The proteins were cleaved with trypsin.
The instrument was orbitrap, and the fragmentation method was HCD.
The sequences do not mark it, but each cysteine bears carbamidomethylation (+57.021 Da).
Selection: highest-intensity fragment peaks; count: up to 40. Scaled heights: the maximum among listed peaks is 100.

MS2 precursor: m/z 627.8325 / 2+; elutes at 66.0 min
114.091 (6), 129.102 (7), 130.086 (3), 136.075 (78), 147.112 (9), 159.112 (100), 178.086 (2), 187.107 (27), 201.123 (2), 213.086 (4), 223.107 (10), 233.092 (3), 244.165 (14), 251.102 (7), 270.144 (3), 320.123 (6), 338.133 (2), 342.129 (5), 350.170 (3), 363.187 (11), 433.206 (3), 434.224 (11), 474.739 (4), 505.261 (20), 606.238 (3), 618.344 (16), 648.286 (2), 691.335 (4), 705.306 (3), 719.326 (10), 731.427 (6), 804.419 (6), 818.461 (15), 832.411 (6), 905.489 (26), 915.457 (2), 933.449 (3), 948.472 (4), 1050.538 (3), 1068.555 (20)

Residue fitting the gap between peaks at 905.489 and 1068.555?
Between the peaks lies a gap of 163.066, matching tyrosine (Y), for which the residue mass is 163.063.

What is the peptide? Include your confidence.
1. SVYSSLIAASEK (prob. 99%)

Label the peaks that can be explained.
129.10: y1-H2O, 130.09: y1-NH3, 136.08: immonium Y, 147.11: y1, 159.11: a2, 187.11: b2, 201.12: internal SL, 223.11: internal YS-CO, 233.09: internal YS-H2O, 251.10: internal YS, 320.12: internal YSS-H2O, 338.13: internal YSS, 350.17: b3, 363.19: y3, 434.22: y4, 505.26: y5, 618.34: y6, 731.43: y7, 818.46: y8, 905.49: y9, 1050.54: y10-H2O, 1068.56: y10